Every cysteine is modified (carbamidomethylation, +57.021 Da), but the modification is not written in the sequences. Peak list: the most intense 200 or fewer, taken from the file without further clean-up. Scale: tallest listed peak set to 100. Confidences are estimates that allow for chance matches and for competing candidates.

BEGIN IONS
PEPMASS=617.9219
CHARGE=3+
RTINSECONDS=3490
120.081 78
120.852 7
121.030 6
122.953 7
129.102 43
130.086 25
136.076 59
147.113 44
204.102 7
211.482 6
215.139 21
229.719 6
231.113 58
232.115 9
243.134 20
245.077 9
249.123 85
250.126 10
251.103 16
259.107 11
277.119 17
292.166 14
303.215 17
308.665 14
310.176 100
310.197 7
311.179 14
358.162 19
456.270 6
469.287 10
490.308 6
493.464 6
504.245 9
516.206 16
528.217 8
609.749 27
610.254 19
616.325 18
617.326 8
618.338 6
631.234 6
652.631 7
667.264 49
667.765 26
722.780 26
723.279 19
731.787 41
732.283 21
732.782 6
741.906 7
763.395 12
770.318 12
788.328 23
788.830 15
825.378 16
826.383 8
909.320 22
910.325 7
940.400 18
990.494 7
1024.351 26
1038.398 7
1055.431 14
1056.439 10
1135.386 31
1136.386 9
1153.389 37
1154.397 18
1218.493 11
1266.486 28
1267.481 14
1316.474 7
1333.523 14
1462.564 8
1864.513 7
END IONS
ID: EFLEDYDDERDDYK
Assignment confidence: confident
PTMs: none; Elemental formula: C80H110N18O33; Calculated monoisotopic mass: 1850.7483 Da; Precursor error: -2.4 ppm; Intensity explained: 67%; Backbone bonds with an ion: 9 of 13; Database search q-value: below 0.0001; Precursor neutral mass: 1850.744 Da; Residues whose order the peaks leave open: E1-F2, E9-D12
Peak annotations: 120.081 (Imm-F), 129.102 (y1-H2O), 130.086 (y1-NH3), 136.076 (Imm-Y), 147.113 (y1), 204.102 (y3-H2O^2+), 215.139 (int. LE-CO), 243.134 (int. LE), 245.077 (int. ED), 249.123 (a2), 250.126 (a2 M+1), 259.107 (b2-H2O), 277.119 (b2), 292.166 (y2-H2O), 310.176 (y2), 311.179 (y2 M+1), 358.162 (int. LED), 516.206 (int. DDER), 528.217 (y8^2+), 609.749 (y9^2+), 610.254 (y9^2+ M+1), 667.264 (y10^2+), 667.765 (y10^2+ M+1), 722.780 (y11-H2O^2+), 723.279 (y11-H2O^2+ M+1), 731.787 (y11^2+), 732.283 (y11^2+ M+1), 732.782 (y11^2+ M+2), 788.328 (y12^2+), 788.830 (y12^2+ M+1), 825.378 (y6), 826.383 (y6 M+1), 940.400 (y7), 1038.398 (y8-NH3), 1055.431 (y8), 1056.439 (y8 M+1), 1218.493 (y9), 1333.523 (y10), 1462.564 (y11)

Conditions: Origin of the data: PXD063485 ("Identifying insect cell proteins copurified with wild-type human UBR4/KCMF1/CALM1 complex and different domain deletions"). Organism: Trichoplusia ni. Conditions of this sample: strain: High Five cells; material: purified recombinant human UBR4/KCMF1/CALM1 complex with copurified insect proteins; extract: HisTrap affinity and size-exclusion purification. Protease for the digest: trypsin. Instrument: Orbitrap Exploris 480; fragmentation: HCD.